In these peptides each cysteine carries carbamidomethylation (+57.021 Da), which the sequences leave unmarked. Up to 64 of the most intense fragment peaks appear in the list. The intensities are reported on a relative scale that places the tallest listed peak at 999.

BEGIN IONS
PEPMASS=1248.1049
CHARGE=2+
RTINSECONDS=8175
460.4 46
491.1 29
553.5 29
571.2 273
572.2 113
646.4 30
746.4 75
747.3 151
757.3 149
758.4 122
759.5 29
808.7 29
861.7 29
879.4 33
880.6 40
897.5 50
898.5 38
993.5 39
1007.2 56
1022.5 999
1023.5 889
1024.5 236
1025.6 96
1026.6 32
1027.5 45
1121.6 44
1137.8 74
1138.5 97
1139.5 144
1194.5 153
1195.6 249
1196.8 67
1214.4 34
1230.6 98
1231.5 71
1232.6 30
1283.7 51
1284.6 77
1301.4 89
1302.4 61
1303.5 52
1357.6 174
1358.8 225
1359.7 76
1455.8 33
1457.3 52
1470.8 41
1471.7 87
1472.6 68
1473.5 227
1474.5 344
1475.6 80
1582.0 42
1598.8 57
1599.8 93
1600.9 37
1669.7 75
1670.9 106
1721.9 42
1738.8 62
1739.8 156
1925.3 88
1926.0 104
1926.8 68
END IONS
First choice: FTYDEGLAQLYGDPPAWPTPTR
Estimated confidence: good
Calculated mass: 2494.1805 Da
Protein match: Ras-like GTPase YcjX (ycjX, P76046)
Protein positions: 79-100
Peak assignments:
y5	571.2
y5 isotope	572.2
y6	757.3
b8-H2O	879.4
b8	897.5
b9-H2O	1007.2
y9	1022.5
b10-NH3	1121.6
b10	1138.5
y11	1194.5
b11-H2O	1283.7
b11-NH3	1284.6
b11	1301.4
b11 isotope	1302.4
y12	1357.6
b12	1358.8
b12 isotope	1359.7
b13-H2O	1455.8
y13	1470.8
b13	1473.5
y14	1598.8
y15	1669.7
b16-NH3	1721.9
b16	1738.8

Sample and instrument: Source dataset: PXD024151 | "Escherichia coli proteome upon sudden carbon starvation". Sample organism: Escherichia coli. Recorded for this sample: material: cells. Digestion: trypsin. The mass spectrometer used was LTQ Orbitrap Elite, with CID as the fragmentation method. The fragment scans are low resolution (about ±0.5 m/z).